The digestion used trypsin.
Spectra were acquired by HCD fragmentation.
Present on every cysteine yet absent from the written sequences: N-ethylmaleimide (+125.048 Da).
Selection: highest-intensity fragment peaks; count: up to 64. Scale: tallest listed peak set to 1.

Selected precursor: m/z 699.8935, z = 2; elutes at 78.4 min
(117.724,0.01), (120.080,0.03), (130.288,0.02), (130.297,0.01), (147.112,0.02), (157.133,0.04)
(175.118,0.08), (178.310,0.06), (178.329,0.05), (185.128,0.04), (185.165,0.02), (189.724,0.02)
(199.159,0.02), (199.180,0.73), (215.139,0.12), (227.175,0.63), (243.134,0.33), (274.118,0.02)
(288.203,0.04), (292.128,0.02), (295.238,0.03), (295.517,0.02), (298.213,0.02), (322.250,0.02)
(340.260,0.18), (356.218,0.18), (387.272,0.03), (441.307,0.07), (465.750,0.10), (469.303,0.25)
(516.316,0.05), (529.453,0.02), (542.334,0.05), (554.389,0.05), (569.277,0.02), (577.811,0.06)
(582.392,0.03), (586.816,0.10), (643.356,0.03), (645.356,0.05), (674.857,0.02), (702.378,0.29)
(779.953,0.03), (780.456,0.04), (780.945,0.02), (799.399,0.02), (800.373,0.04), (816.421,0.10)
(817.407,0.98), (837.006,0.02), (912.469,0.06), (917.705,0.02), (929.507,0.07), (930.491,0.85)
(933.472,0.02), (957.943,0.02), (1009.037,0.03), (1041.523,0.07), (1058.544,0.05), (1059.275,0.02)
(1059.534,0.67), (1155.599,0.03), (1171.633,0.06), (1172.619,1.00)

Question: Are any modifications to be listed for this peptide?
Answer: Yes. On the peptide: deamidation on N6.

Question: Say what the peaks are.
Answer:
175.12 y1 +R
288.20 y2 +L
387.27 y3 +V
516.32 y4 +E
645.36 y5 +E
702.38 y6 +G
817.41 y7 +N[Deamidated]
930.49 y8 +L
465.75 y8 2+
1059.53 y9 +E
1172.62 y10 +L
586.82 y10 2+
643.36 y11 2+ +I
227.18 b2 +LI
340.26 b3 +L
469.30 b4 +E
582.39 b5 +L
799.40 y7-H2O
800.37 y7-NH3
1041.52 y9-H2O
1155.60 y10-NH3
577.81 y10-H2O 2+
322.25 b3-H2O
199.18 a2
441.31 a4
554.39 a5
215.14 int LE-CO
243.13 int LE
356.22 int ILE

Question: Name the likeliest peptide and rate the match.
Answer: LILELN[Deamidated]GEEVLR
Confidence: confident, 99%

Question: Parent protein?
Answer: RHTO0S03e03004g1_1 (RHTO0S_03e03004g, A0A061ARV0, Rhodotorula toruloides), residues 111 to 122 (not unique: other genes encoding it, 2).

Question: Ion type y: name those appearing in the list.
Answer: y1, y2, y3, y4, y5, y6, y7, y8, y9, y10 and y11.

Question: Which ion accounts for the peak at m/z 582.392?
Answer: Peak m/z 582.392 -> b5: the first 5 residues (LILEL), charge 1+.

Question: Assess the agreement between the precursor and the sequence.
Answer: Against the calculated m/z of 699.8956, the error is -3.0 ppm.